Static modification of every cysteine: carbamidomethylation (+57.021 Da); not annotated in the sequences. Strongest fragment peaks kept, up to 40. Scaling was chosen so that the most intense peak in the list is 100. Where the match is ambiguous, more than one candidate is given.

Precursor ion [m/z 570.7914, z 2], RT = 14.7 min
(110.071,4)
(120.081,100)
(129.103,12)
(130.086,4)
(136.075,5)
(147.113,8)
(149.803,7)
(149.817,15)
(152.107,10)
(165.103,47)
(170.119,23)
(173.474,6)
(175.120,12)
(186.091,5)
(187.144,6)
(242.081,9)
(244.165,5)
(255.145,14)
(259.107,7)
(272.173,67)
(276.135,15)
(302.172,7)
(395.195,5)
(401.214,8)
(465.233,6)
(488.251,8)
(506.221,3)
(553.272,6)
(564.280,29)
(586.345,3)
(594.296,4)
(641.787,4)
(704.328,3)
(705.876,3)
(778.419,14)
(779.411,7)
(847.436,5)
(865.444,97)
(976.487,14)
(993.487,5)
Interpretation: FQSK[hydroxyisobutyryl]YEPR (0.90)
Modifications: hydroxyisobutyrylation on K4
Protein: Protein disulfide-isomerase A4 (Pdia4, P08003)
Position in protein: 356-363
Species: Mus musculus
Residues the ladder does not order: F1-Q2
Annotation:
F immonium: 120.081
y6: 865.444
y2: 272.173
y4: 564.280
b2: 276.135
y5: 778.419
y2-NH3: 255.145
y1: 175.120
y7-H2O(2+): 488.251
y3: 401.214
b2-NH3: 259.107
internal SK[hydroxyisobutyryl]: 302.172
internal SK[hydroxyisobutyryl]Y: 465.233
y6-H2O: 847.436
Y immonium: 136.075

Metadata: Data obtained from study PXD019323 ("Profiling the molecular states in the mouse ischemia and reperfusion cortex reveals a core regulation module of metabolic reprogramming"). Species sampled: Mus musculus. The study examines how lactate accumulating during the ischemia stage of ischemic stroke affects brain injury through protein lysine lactylation. Label-free proteome and lactylproteome profiling compared mouse ischemic cortex from sham mice, mice after 6 h ischemia, and mice after 1.5 h ischemia plus 24 h reperfusion, with three replicates per group. Protease used: trypsin. Instrument: Q Exactive Plus; fragmentation: HCD.